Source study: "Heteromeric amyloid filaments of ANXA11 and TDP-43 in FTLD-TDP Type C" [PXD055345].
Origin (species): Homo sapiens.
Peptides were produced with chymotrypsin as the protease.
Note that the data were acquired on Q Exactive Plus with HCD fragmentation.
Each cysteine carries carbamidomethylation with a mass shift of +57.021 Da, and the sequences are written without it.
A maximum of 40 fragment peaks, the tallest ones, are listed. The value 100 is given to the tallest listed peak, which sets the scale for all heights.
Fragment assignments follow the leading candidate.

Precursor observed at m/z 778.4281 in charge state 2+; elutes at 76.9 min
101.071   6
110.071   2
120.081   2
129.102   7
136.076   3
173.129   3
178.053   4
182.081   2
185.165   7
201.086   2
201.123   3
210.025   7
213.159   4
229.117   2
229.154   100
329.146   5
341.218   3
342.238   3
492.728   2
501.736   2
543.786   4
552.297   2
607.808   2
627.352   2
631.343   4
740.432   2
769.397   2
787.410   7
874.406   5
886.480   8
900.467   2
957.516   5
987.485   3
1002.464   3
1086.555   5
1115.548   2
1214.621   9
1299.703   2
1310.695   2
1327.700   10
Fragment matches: [(229.154, "y2 +PL"), (342.238, "y3 +I"), (213.159, "b2 +LV"), (341.218, "b3 +Q"), (787.410, "b7"), (886.480, "b8 +V"), (957.516, "b9 +A"), (1086.555, "b10 +E"), (543.786, "b10++"), (1214.621, "b11 +Q"), (607.808, "b11++"), (1327.700, "b12 +I"), (769.397, "b7-H2O"), (185.165, "a2"), (1299.703, "a12"), (201.086, "int. AE"), (329.146, "int. AEQ"), (101.071, "immonium Q")]
Possible identities:
1. LVQSCKAVAEQIPL | 0.99
Monoisotopic mass: 1554.8440 Da
Mass error: -1.5 ppm
Bond coverage: 8 of 13
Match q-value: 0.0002
Taxon: Homo sapiens
Neutral mass: 1554.842 Da
Stretches of unproven order: L1-V2, S4-A7, P13-L14